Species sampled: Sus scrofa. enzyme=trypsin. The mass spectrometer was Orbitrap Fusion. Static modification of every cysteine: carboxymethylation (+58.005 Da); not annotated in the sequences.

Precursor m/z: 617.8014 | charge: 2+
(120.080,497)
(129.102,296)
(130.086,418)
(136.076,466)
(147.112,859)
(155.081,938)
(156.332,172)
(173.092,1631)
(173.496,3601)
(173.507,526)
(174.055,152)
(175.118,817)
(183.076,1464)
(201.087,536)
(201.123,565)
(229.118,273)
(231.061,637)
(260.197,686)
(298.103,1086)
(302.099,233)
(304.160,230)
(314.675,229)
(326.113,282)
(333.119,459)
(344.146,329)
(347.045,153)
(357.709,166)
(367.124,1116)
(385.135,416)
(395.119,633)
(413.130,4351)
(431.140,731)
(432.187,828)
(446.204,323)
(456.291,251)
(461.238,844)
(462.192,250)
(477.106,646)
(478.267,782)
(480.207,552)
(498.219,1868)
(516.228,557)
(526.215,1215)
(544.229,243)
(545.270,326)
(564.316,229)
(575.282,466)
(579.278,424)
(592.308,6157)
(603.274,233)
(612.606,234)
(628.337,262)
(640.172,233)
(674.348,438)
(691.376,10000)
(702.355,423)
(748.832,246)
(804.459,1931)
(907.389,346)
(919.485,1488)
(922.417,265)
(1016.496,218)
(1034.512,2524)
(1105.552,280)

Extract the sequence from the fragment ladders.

For precursor m/z 617.8014 and charge 2+: neutral mass 1233.588 Da.

y series, read from the C-terminus, starting from water plus a proton (19.018):
y1 147.112: +128.094 = K
y2 260.197: +113.085 = L/I
y? 478.267: +218.070 = perhaps A + M(+15.99), or M + S (order unknown)
y? 592.308: +114.041 = N
y? 691.376: +99.068 = V
y? 804.459: +113.083 = L/I
y? 919.485: +115.026 = D
y? 1034.512: +115.027 = D
y? 1105.552: +71.040 = A
Last y ion to whole peptide (MH+): 129.04 = E

Stepping through the b ions from the N-terminus, beginning from a proton (1.007):
b2 201.087: +200.080 = perhaps A + E (order unknown)
b4 431.140: +230.053 = perhaps D + D
b5 544.229: +113.089 = L/I

What the steps support is EADDLVN{218.070}LK; they leave the rest open. Read L as L or I.

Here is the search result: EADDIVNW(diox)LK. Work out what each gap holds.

W(diox) accounts for the 218.070 gap (calc. 218.069).
Whole peptide: calculated 1233.588 Da, measured 1233.588.

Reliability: probable
Fragment assignments:
691.376 → y5
592.308 → y4
413.130 → b4-18
1034.512 → y8
804.459 → y6
173.092 → a2
919.485 → y7
183.076 → b2-18
526.215 → b5-18
298.103 → b3-18
147.112 → y1
461.238 → y3-17
432.187 → int. VNW(diox)
478.267 → y3
431.140 → b4
260.197 → y2
231.061 → int. DD
201.123 → int. DI-28
516.228 → a5
201.087 → b2
575.282 → y4-17
333.119 → int. NW(diox)
674.348 → y5-17
130.086 → y1-17
344.146 → int. DDI
545.270 → int. IVNW(diox)
446.204 → int. NW(diox)L
129.102 → y1-18
1105.552 → y9
229.118 → int. DI
544.229 → b5
302.099 → int. ADD
1016.496 → y8-18